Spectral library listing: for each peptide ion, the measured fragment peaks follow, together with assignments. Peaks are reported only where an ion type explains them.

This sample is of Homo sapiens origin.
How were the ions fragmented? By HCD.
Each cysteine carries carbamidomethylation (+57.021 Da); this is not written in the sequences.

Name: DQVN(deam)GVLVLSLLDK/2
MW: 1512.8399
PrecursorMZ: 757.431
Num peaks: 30
129.102 4 y1-H2O
147.113 4 y1
201.123 3 int LS
213.159 2 int VL
216.098 8 a2
226.082 10 b2-H2O
227.066 17 b2-NH3
229.118 1 int LD
244.093 100 b2
262.140 7 y2
272.124 6 int VN(deam)G
326.133 3 b3-NH3
343.161 9 b3
375.223 9 y3
385.208 5 int N(deam)GVL
413.275 2 int LVLS
458.186 1 b4
488.307 8 y4
498.184 2 b5-NH3
515.210 3 b5
575.340 16 y5
614.275 2 b6
688.423 18 y6
787.492 17 y7
900.578 29 y8
999.642 6 y9
1056.670 16 y10
1153.672 3 y11-H2O
1171.693 46 y11
1270.762 24 y12
Match confidence: 0.99

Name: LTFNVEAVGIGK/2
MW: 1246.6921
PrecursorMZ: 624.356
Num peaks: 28
120.081 83 imm. F
129.103 16 y1-H2O
147.113 6 y1
186.124 8 y2-H2O
187.145 56 a2
197.130 24 b2-H2O
204.135 41 y2
214.119 6 int NV
215.140 39 b2
221.130 22 int TF-CO
249.124 8 int TF
262.119 32 int FN
317.221 7 y3
344.199 19 b3-H2O
363.168 8 int TFN
374.240 60 y4
473.311 34 y5
476.247 5 b4
544.347 44 y6
557.314 4 b5-H2O
558.295 7 b5-NH3
655.384 5 y7-H2O
673.389 100 y7
772.458 66 y8
869.478 7 y9-NH3
886.503 83 y9
1033.570 73 y10
1134.618 8 y11
Match confidence: 0.99

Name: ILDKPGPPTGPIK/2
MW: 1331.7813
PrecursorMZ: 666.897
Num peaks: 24
129.102 48 y1-H2O
130.086 6 y1-NH3
147.113 12 y1
155.081 2 int PG
199.181 24 a2
201.123 3 int LD-CO
227.175 10 b2
229.118 4 int LD
244.129 33 int DK
342.202 6 b3
355.214 3 y7(2+)
357.213 6 int LDK
357.249 4 y3
414.270 6 y4
432.249 6 y9(2+)
496.300 8 y10(2+)
507.256 6 int PGPPTG
553.808 3 y11(2+)
610.348 2 y12(2+)
612.372 6 y6
691.403 2 y7-H2O
709.424 31 y7
766.446 19 y8
863.498 100 y9
Match confidence: 0.99